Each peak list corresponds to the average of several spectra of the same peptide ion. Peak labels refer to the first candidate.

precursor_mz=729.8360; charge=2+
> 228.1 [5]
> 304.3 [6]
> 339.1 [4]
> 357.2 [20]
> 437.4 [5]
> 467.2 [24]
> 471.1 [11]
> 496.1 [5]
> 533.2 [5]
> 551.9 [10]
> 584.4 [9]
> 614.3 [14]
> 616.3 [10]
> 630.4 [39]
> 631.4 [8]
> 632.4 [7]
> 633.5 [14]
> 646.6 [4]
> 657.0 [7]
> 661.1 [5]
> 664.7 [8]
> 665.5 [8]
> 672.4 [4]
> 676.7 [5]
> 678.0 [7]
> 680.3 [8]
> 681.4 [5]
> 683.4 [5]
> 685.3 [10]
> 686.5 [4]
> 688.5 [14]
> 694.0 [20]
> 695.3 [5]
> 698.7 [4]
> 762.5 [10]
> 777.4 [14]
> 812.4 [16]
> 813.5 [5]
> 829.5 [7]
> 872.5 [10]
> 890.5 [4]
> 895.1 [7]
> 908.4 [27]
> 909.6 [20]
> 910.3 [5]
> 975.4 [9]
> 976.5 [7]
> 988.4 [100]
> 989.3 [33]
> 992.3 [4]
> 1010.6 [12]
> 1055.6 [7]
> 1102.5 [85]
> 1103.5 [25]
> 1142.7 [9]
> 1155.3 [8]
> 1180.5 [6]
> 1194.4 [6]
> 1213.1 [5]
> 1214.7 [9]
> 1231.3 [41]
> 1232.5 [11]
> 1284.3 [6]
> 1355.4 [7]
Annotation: [(304.3, "y2 +ER"), (467.2, "y3 +Y"), (630.4, "y4 +Y"), (777.4, "y5 +F"), (988.4, "y7 +PN"), (1102.5, "y8 +N"), (551.9, "y8(2+)"), (1231.3, "y9 +E"), (616.3, "y9(2+)"), (228.1, "b2 +NL"), (357.2, "b3 +E"), (471.1, "b4 +N"), (829.5, "b7 +PNF"), (992.3, "b8 +Y"), (339.1, "b3-18"), (812.4, "b7-17"), (975.4, "b8-17"), (631.4, "y4+i"), (813.5, "b7-17+i"), (989.3, "y7+i"), (1103.5, "y8+i"), (1232.5, "y9+i")]
Best match: NLENPNFYYER
Match probability: 99%
Calculated mass: 1457.6575 Da; Backbone bonds with an ion: 7 of 10; Protein match: E3 ubiquitin-protein ligase ptr1 (ptr1, O13834); Protein positions: 372-382; Protein's organism: Schizosaccharomyces pombe

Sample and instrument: Taxon: Schizosaccharomyces pombe. The method of fragmentation was CID. Expect fragment mass errors of up to 0.5 m/z.